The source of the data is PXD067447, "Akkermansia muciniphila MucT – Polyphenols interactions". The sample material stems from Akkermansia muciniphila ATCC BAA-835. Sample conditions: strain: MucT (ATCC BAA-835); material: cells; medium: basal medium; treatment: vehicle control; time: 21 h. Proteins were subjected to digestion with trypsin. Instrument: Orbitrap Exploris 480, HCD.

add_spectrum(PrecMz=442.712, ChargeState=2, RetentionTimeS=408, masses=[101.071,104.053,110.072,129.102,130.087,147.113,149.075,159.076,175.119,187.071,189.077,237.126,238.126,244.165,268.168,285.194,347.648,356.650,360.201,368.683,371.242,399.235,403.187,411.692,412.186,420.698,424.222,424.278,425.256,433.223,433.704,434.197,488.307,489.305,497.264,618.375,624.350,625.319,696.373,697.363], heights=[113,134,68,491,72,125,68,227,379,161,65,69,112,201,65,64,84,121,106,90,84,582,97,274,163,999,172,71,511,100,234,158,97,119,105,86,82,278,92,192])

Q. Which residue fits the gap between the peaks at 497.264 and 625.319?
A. That is a gap of 128.055, so it matches glutamine (Q) (residue mass 128.059).

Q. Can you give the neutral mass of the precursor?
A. With 1.00728 as the proton mass, (m/z − 1.00728) × 2 = 883.409 Da.

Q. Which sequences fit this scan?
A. MQQHGQR (strong)

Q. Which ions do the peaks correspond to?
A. 101.071 -> immonium Q | 104.053 -> immonium M | 110.072 -> immonium H | 175.119 -> y1 | 360.201 -> y3 | 368.683 -> y6-NH3++ | 433.704 -> parent-H2O++ | 434.197 -> parent-NH3++ | 497.264 -> y4 | 625.319 -> y5

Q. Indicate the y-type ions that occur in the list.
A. y1, y3, y4 and y5.

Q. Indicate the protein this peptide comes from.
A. Putative SAM-dependent methyltransferase (Amuc_1821, B2UN28), residues 362 to 368.

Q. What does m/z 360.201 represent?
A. That peak, m/z 360.201, is y3: the last 3 residues (GQR), charge 1+.

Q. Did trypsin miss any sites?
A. Missed cleavages: none.